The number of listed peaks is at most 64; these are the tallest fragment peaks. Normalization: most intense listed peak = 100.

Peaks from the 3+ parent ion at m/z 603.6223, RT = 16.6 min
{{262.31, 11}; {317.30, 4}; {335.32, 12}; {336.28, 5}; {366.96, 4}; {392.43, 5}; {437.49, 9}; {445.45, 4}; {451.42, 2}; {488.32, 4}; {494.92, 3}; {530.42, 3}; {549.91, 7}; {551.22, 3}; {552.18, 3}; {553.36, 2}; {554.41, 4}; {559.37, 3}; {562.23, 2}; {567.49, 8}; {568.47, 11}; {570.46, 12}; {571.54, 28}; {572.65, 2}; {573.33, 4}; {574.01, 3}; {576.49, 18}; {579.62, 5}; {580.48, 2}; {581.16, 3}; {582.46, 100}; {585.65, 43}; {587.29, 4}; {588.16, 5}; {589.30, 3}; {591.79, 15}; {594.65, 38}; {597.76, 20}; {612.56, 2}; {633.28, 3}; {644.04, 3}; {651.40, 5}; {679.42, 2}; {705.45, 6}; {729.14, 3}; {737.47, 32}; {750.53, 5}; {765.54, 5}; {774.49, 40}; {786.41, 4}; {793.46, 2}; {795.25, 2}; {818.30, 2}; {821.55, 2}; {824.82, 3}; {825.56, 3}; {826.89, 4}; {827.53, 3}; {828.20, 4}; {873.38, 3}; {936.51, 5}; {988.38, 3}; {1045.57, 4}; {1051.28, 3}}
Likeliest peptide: [+304.2071]-NMTVADSGTNHDSR
Match probability: 99%
Chemical formula: C65[13C]7H118N22[15N]2O28S
Calculated monoisotopic mass: 1807.8444 Da
Precursor error: +0.4 ppm
Intensity explained: 40%
Measured neutral mass: 1807.845 Da
Fragment assignments: y2 = 262.31, y8++ = 437.49, y9++ = 494.92, y10++ = 530.42, b9-H2O++ = 582.46, b9++ = 591.79, precursor-H2O+++ = 597.76, b3 = 651.40, b4 = 750.53, b12++ = 774.49, y7 = 786.41, b5 = 821.55, y8 = 873.38, b6 = 936.51, y9 = 988.38

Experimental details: Sample origin: Homo sapiens. Urea lysis, reduction/alkylation, LysC/trypsin digestion, TMTpro 16-plex labelling, high-pH RP fractionation (24 proteome fractions; Fe-NTA then TiO2 phosphoenrichment), nanoLC C18 120 min on Orbitrap Fusion Lumos, SPS-MS3 for proteome, HCD MS2 for phosphoproteome. Experimental condition: material: cultured cells; health: pancreatic ductal adenocarcinoma (KRAS mutant); extract: total peptides (global proteome); multiplexed conditions: SCH772984 1 uM vs vehicle (DMSO), 1 h and 24 h; fraction: 8. Enzyme: trypsin. Instrument: Orbitrap Fusion Lumos (fragmentation by CID). Fragment masses are of low resolution, good to about 0.5 m/z.